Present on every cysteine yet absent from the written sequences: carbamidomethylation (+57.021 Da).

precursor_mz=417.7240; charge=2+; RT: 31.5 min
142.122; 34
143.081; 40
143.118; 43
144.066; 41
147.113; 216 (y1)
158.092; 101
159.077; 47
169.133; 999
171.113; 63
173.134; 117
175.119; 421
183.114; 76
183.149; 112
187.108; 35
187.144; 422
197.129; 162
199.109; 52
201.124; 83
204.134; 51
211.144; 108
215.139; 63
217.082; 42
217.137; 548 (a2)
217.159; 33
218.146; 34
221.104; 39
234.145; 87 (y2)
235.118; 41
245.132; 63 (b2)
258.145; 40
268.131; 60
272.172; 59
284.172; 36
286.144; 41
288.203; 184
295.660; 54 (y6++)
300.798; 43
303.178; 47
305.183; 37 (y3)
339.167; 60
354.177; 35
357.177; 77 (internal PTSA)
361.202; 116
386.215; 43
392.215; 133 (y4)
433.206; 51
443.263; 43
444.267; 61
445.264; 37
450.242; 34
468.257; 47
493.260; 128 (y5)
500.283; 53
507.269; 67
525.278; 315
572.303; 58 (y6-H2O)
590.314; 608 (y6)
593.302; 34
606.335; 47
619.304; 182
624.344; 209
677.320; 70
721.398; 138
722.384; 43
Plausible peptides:
#1 IMPTSASK [firm, 99%]
Mods: none
Chemical formula: C35H63N9O12S
Monoisotopic mass: 833.4317 Da
Mass error: +2.1 ppm
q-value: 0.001
Protein: Vesicle-associated membrane protein-associated protein B (Vapb, Q9Z269)
Measured neutral mass: 833.433 Da
Residues the ladder does not order: I1-M2

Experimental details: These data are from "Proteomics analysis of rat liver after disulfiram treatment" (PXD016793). The material is from Rattus norvegicus. Sample conditions: strain: Sprague-Dawley; material: liver; treatment: disulfiram; dose: 100 mg/kg body weight; medium: standard diet; time: 12 weeks. Peptides were produced with trypsin as the protease. Mass spectrometer Q Exactive, fragmentation HCD.